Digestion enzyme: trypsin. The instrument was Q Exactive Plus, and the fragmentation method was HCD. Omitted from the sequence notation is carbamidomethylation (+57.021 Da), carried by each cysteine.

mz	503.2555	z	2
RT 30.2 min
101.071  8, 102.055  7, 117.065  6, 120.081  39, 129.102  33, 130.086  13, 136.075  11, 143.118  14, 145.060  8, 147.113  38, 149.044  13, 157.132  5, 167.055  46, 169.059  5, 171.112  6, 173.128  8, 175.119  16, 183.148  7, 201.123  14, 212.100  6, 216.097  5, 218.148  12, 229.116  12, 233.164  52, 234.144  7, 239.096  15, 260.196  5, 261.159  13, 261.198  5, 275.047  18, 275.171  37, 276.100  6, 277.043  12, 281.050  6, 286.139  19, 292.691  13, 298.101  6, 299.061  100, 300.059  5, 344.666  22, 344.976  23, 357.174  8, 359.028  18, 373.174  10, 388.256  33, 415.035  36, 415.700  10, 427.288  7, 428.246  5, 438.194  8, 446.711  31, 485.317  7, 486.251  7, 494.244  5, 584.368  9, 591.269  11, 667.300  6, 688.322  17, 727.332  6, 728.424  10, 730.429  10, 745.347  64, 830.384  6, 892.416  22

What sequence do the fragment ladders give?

The precursor at m/z 503.2555 with charge 2+ has a neutral mass of 1004.496 Da.

y ions in order from the C-terminus, measured from water plus a proton (19.018):
y1 147.113: +128.095 = K
y2 234.144: +87.031 = S
y(n) 591.269: +357.125 = a gap that this step does not resolve
y(n) 688.322: +97.053 = P
y(n) 745.347: +57.025 = G
y(n) 892.416: +147.069 = F
Step from the final y ion to the whole peptide (MH+): 113.09 = L/I

Together the steps give LFGP[357.125 Da]SK, with each open stretch written as its mass. Each L may be isoleucine.

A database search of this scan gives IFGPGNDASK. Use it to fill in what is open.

Gap 357.125 -> GNDA (357.128)
Its calculated mass is 1004.493 Da, and the precursor gives 1004.496.

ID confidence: confident, 98%
Fragment annotation: 147.11 y1 | 234.14 y2 | 591.27 y6 | 688.32 y7 | 344.67 y7++ | 745.35 y8 | 373.17 y8++ | 892.42 y9 | 446.71 y9++ | 261.16 b2 | 129.10 y1-H2O | 130.09 y1-NH3 | 727.33 y8-H2O | 438.19 y9-NH3++ | 233.16 a2 | 494.24 parent-H2O++ | 120.08 Imm-F